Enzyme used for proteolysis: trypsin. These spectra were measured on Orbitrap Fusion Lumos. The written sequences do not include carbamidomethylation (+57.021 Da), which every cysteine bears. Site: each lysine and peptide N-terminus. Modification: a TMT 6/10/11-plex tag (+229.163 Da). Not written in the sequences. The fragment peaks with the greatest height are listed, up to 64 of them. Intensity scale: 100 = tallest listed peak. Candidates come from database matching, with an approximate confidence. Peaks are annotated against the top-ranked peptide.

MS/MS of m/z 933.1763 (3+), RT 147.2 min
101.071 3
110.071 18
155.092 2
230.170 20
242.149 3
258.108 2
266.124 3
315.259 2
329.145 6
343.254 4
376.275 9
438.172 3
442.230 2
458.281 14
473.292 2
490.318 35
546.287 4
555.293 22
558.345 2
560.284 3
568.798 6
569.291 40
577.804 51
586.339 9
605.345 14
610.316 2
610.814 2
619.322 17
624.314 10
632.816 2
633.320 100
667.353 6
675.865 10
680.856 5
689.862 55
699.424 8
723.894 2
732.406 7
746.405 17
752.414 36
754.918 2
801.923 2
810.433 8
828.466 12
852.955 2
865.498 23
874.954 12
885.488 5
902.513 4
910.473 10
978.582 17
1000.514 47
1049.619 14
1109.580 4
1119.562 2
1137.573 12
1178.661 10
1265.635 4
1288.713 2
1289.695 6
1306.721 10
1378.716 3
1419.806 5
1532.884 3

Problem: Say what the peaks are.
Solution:
m/z 376.275: y1 +K
m/z 490.318: y2 +N
m/z 605.345: y3 +D
m/z 752.414: y4 +F
m/z 865.498: y5 +I
m/z 978.582: y6 +L
m/z 1049.619: y7 +A
m/z 1178.661: y8 +E
m/z 1306.721: y9 +Q
m/z 1419.806: y10 +I
m/z 1532.884: y11 +L
m/z 343.254: b1 +I
m/z 458.281: b2 +D
m/z 586.339: b3 +Q
m/z 699.424: b4 +L
m/z 828.466: b5 +E
m/z 885.488: b6 +G
m/z 1000.514: b7 +D
m/z 1137.573: b8 +H
m/z 569.291: b8(2+)
m/z 1265.635: b9 +Q
m/z 633.320: b9(2+)
m/z 1378.716: b10 +L
m/z 689.862: b10(2+)
m/z 746.405: b11(2+) +I
m/z 810.433: b12(2+) +Q
m/z 874.954: b13(2+) +E
m/z 910.473: b14(2+) +A
m/z 473.292: y2-NH3
m/z 1288.713: y9-H2O
m/z 1289.695: y9-NH3
m/z 1119.562: b8-H2O
m/z 560.284: b8-H2O(2+)
m/z 624.314: b9-H2O(2+)
m/z 680.856: b10-H2O(2+)
m/z 801.923: b12-NH3(2+)
m/z 315.259: a1
m/z 558.345: a3
m/z 1109.580: a8
m/z 242.149: internal-QL
m/z 258.108: internal-QE
m/z 266.124: internal-HQ
m/z 329.145: internal-QEA
m/z 438.172: internal-GDHQ
m/z 442.230: internal-IQEA
m/z 101.071: immonium Q
m/z 110.071: immonium H
m/z 230.170: whole tag

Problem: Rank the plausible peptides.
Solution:
1) IDQLEGDHQLIQEALIFDNK - confident, 99%

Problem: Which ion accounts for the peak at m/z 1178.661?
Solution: Ion: y8. m/z: 1178.661. Corresponds to the last 8 residues (EALIFDNK), charge 1+.